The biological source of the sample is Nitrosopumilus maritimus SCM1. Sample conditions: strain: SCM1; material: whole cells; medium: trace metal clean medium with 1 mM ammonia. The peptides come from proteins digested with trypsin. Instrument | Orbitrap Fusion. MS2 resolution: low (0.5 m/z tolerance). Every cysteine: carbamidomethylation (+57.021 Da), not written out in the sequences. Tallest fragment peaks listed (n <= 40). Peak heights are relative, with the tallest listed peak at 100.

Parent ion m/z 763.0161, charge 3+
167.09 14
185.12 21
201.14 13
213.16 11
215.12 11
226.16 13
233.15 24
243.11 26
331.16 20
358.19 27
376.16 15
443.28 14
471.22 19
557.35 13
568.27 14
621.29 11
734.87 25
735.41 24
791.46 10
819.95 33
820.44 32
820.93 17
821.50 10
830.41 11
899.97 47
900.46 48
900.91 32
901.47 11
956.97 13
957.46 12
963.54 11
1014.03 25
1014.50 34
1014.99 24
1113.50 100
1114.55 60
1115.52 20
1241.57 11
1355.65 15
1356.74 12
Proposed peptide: EMDLCGIINKPADFDEYEK, probability 0.99
Modifications: only the fixed ones
Molecular formula: C99H151N23O35S2
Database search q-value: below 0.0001
Source protein: Response regulator receiver protein (Nmar_1248, A9A1G5)
Position in protein: 75-93
Peak annotations:
- 1113.50: y9
- 1114.55: y9 M+1
- 899.97: y15²⁺
- 819.95: y14²⁺
- 358.19: b3-H2O
- 243.11: b2-H2O
- 734.87: y12²⁺
- 1014.03: y17²⁺
- 233.15: a2
- 471.22: b4-H2O
- 1355.65: y11
- 376.16: b3
- 568.27: y4
- 557.35: y9²⁺
- 1356.74: y11 M+1
- 830.41: y6
- 621.29: y10²⁺ or a5
- 1241.57: y10
- 791.46: y13²⁺ or a7